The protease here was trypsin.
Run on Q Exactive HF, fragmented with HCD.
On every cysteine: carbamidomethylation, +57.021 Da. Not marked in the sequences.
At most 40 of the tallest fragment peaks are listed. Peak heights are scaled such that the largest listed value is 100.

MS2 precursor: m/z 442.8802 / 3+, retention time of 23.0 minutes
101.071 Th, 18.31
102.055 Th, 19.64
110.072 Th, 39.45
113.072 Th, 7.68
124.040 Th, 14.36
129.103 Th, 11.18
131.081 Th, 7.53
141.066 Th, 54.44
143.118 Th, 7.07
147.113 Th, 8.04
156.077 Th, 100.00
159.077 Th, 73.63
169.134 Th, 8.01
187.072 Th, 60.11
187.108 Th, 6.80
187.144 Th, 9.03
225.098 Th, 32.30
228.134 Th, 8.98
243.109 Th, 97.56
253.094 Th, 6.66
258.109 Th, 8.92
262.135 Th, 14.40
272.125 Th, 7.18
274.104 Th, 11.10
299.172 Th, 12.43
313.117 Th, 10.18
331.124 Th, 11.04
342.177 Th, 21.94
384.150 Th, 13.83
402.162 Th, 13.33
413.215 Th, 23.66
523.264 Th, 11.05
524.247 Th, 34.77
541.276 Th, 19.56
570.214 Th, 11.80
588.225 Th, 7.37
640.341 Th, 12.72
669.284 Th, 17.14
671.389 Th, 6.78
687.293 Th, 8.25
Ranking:
1) GEAGTGDVVQAVSH (0.99)
Modifications: none | Chemical formula: C54H87N17O22 | Monoisotopic mass: 1325.6212 Da | Precursor error: -1.8 ppm | Specificity: one end was not made by the enzyme
Ions assigned: 101.071 -> immonium Q, 102.055 -> immonium E, 110.072 -> immonium H, 156.077 -> y1, 159.077 -> a2, 187.072 -> b2, 187.108 -> internal VS, 225.098 -> y2-H2O, 228.134 -> internal VQ, 243.109 -> y2, 258.109 -> b3, 262.135 -> y5-H2O++, 272.125 -> internal GDV, 274.104 -> internal TGD, 299.172 -> internal VQA, 331.124 -> internal GTGD, 342.177 -> y3, 413.215 -> y4, 523.264 -> y5-H2O, 524.247 -> y5-NH3, 541.276 -> y5, 570.214 -> b7-H2O, 588.225 -> b7, 640.341 -> y6, 669.284 -> b8-H2O, 687.293 -> b8